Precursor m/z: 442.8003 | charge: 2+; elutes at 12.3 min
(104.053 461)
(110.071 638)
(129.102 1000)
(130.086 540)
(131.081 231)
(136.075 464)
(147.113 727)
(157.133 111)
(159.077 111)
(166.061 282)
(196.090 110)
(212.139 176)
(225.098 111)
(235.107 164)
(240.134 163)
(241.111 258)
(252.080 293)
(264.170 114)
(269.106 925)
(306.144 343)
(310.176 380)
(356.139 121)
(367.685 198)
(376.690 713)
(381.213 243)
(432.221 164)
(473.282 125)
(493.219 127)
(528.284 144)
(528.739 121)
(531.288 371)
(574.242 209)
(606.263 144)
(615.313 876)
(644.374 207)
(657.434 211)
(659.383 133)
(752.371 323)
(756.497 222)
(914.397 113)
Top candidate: KVQVVALK, probability 90%
Monoisotopic mass: 883.5855 Da
Error: +0.6 ppm
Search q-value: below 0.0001
Source protein: Efflux transporter, RND family, MFP subunit (Amuc_1939, B2UNN6)
Neutral mass: 883.586 Da
Order not shown by the fragments: Q3-L7
Fragment ions:
(104.053 461) ?
(110.071 638) ?
(129.102 1000) y1-H2O
(130.086 540) y1-NH3
(131.081 231) ?
(136.075 464) ?
(147.113 727) y1
(157.133 111) ?
(159.077 111) ?
(166.061 282) ?
(196.090 110) ?
(212.139 176) ?
(225.098 111) ?
(235.107 164) ?
(240.134 163) ?
(241.111 258) ?
(252.080 293) ?
(264.170 114) ?
(269.106 925) ?
(306.144 343) ?
(310.176 380) ?
(356.139 121) ?
(367.685 198) ?
(376.690 713) ?
(381.213 243) ?
(432.221 164) ?
(473.282 125) ?
(493.219 127) ?
(528.284 144) ?
(528.739 121) ?
(531.288 371) ?
(574.242 209) ?
(606.263 144) ?
(615.313 876) ?
(644.374 207) ?
(657.434 211) y6
(659.383 133) ?
(752.371 323) ?
(756.497 222) y7
(914.397 113) ?
Another precursor seems to contribute: MHSFAYK, 2+, precursor 442.21. Ions: 269.106 = b2 | 310.176 = y2 | 356.139 = b3 | 381.213 = y3 | 528.284 = y4 | 574.242 = b5 | 615.313 = y5 | 752.371 = y6

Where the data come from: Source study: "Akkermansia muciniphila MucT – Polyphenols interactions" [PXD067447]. The sample is from Akkermansia muciniphila ATCC BAA-835. Recorded for this sample: strain: MucT (ATCC BAA-835); material: cells; medium: basal medium; treatment: vehicle control; time: 21 h. Cleavage enzyme: trypsin. Tandem mass spectra were obtained on Orbitrap Exploris 480 by means of HCD fragmentation.